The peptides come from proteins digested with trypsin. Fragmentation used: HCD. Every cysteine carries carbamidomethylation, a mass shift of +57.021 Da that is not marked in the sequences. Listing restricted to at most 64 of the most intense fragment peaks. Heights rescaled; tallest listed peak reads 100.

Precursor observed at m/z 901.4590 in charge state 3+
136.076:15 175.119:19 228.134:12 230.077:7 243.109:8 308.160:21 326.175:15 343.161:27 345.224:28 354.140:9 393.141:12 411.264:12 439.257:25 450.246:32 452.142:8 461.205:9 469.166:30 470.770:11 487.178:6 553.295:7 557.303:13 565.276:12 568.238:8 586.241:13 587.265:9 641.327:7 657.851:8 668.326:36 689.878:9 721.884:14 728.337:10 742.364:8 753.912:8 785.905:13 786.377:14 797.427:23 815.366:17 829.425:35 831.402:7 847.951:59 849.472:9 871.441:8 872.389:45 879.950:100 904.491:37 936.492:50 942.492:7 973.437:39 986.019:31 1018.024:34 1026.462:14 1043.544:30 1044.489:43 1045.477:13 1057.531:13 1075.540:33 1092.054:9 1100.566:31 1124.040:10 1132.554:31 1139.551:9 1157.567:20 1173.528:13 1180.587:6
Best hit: (pyro)-QTILNDYITSQQM(ox)QVNLRPDVAR
Assignment confidence: 0.99
Modified residues: cyclisation to pyroglutamate on the N-terminus and oxidation on M13
Molecular formula: C115H188N34O39S
Error: +2.1 ppm
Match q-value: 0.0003
Measured neutral mass: 2701.355 Da
Residues the ladder does not order: Q1-I3, M13-V15, N16-R18, P19-D20, V21-A22
Fragment matches: 136.076 immonium Y; 175.119 y1; 228.134 internal-LN; 230.077 internal-ND; 308.160 b3-H2O; 326.175 b3; 343.161 internal-LND; 345.224 y3; 393.141 internal-NDY; 439.257 b4; 470.770 y8^2; 553.295 b5; 557.303 y5; 657.851 y11^2; 668.326 b6; 689.878 y12-CH4SO^2; 721.884 y12^2; 753.912 y13-CH4SO^2; 785.905 y13^2; 797.427 y14-CH4SO^2; 829.425 y14^2; 847.951 y15-CH4SO^2; 871.441 y15-NH3^2; 879.950 y15^2; 904.491 y16-CH4SO^2; 936.492 y16^2; 986.019 y17-CH4SO^2; 1018.024 y17^2; 1043.544 y18-CH4SO^2; 1075.540 y18^2; 1124.040 y19-NH3^2; 1132.554 b10; 1180.587 y20-NH3^2